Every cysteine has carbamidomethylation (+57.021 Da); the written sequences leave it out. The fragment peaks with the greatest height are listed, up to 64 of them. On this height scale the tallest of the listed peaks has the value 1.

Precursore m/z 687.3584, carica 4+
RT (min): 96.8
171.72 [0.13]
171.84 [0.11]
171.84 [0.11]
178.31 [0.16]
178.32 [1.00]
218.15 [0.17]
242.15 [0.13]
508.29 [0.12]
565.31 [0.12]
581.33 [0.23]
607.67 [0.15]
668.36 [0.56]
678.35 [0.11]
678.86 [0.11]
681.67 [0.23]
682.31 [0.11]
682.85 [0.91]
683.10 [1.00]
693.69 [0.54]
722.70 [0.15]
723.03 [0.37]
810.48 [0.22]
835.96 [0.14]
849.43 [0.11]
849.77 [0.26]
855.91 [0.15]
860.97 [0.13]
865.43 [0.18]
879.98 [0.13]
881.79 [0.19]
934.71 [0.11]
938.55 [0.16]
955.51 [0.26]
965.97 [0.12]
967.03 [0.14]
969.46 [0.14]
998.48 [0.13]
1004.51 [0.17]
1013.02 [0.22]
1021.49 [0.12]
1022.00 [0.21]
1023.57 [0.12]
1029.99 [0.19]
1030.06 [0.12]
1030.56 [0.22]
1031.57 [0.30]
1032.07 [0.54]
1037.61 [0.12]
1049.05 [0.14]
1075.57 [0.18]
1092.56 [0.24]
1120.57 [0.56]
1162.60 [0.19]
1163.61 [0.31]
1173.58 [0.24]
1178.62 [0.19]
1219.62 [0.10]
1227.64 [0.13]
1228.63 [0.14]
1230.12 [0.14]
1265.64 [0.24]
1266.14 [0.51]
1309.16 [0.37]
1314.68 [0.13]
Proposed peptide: SLALLTHGQVSSHYLIGDDASGTIYK
Estimated confidence: about even, 50%
Lower-ranked matches: SLALLTHGQVSSHYLIGDDASGTLYK [about even, 50%]
Measured neutral mass: 2745.404 Da
Annotated peaks (best match):
| m/z | ion |
|---|---|
| 218.15 | c2 |
| 508.29 | z4 |
| 565.31 | z5 |
| 581.33 | y5 |
| 668.36 | y6 |
| 682.85 | precursor-H2O++++ |
| 683.10 | precursor-NH3++++ |
| 693.69 | b20+++ |
| 722.70 | b21+++ |
| 723.03 | b21+++ M+1 |
| 810.48 | c8 |
| 849.43 | y24+++ |
| 849.77 | y24+++ M+1 |
| 855.91 | z16++ |
| 860.97 | b16++ |
| 881.79 | z25+++ |
| 938.55 | c9 |
| 955.51 | c18++ |
| 1004.51 | b19++ |
| 1013.02 | c19++ |
| 1037.61 | c10 |
| 1120.57 | c22++ |
| 1173.58 | z22++ |
| 1227.64 | c24++ |
| 1230.12 | z23++ |
| 1265.64 | z24++ |
| 1266.14 | z24++ M+1 |
| 1309.16 | c25++ |
| 1314.68 | b13-NH3 |

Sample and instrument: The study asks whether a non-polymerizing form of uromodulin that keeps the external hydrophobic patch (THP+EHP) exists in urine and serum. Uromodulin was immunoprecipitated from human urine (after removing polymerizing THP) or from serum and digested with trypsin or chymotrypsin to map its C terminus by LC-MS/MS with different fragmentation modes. Digestion protease: trypsin. How were the ions fragmented? By EThcD.